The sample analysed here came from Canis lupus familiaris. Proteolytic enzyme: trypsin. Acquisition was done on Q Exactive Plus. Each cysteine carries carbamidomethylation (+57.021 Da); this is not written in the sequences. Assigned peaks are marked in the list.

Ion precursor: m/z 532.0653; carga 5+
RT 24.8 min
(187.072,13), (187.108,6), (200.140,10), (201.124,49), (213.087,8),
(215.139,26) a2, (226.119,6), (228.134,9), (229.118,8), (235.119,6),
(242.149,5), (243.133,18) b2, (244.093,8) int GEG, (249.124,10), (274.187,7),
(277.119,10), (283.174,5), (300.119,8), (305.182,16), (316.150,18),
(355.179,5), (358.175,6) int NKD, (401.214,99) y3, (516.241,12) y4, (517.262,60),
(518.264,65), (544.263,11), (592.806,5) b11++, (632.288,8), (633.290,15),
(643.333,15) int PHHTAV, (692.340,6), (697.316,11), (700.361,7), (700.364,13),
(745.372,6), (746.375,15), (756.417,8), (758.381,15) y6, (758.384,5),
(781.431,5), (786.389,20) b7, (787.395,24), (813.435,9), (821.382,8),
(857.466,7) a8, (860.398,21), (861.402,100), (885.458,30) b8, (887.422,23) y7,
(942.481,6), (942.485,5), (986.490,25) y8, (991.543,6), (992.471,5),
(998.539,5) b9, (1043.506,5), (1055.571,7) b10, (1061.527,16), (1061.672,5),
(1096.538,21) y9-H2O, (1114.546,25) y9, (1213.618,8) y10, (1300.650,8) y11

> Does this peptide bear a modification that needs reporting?
Nope.

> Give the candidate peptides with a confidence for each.
IEPHHTAVLGEGDSVQVENKDPER (confident)
Further peaks fit a co-eluting peptide: TVDLDPDSAK (2+), giving b2 at 201.12, y3 at 305.18, b3 at 316.15, y5 at 517.26, b5 at 544.26, y6 at 632.29, y7 at 745.37, y8 at 860.40